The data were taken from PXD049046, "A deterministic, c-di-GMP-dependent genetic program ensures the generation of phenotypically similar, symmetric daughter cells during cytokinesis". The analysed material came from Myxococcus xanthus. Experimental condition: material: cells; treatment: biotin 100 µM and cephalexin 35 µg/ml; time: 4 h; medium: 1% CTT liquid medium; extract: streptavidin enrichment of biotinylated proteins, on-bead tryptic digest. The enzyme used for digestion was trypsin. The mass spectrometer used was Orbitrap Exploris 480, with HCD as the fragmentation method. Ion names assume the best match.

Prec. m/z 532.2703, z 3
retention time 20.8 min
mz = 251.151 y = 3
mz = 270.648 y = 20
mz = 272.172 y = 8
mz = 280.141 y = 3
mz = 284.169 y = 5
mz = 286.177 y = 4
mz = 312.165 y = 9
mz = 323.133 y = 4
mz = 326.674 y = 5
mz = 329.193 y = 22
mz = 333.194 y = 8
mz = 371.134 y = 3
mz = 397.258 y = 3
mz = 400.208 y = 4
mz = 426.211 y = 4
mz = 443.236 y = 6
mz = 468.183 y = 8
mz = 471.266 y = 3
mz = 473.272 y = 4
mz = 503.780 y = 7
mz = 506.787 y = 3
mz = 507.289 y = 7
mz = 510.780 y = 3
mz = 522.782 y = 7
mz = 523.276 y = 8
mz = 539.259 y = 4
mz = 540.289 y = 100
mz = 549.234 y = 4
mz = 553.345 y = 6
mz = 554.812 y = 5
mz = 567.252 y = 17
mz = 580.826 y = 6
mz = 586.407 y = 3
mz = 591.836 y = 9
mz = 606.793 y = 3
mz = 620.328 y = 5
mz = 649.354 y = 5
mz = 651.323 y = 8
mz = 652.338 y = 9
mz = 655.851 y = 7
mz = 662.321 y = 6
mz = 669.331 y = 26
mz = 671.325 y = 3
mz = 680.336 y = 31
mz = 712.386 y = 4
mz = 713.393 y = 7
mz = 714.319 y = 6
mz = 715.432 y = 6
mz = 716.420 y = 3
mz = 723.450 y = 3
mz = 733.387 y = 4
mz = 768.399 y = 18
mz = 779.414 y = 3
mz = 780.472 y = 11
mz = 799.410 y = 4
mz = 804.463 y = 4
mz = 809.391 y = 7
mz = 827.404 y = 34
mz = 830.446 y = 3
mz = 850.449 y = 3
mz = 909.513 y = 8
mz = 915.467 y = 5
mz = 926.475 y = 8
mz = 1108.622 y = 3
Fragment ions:
- 540.289: y5
- 827.404: b8
- 680.336: b7
- 669.331: y6
- 329.193: y3
- 270.648: y5^2
- 768.399: y7
- 567.252: b6
- 312.165: y3-17
- 652.338: a7
- 468.183: b5
- 926.475: b9
- 651.323: y6-18
- 809.391: b8-18
- 443.236: y4
- 662.321: b7-18
- 915.467: y8
- 799.410: a8
- 539.259: a6
- 426.211: y4-17
Candidate: GGHTDVLFVEPNPGR
ID confidence: 99%
Other candidates: n/a
Elemental formula: C70H107N21O22
Precursor error: -0.6 ppm
Share of listed intensity explained: 61%
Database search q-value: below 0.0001
Likely co-fragmented peptide: TAIAMAQEGGIGVIHK, 3+, precursor 532.62. Ions: y2 284.169, b3 286.177, y3 397.258, y5 553.345, y7 723.450, y8 780.472, y9 909.513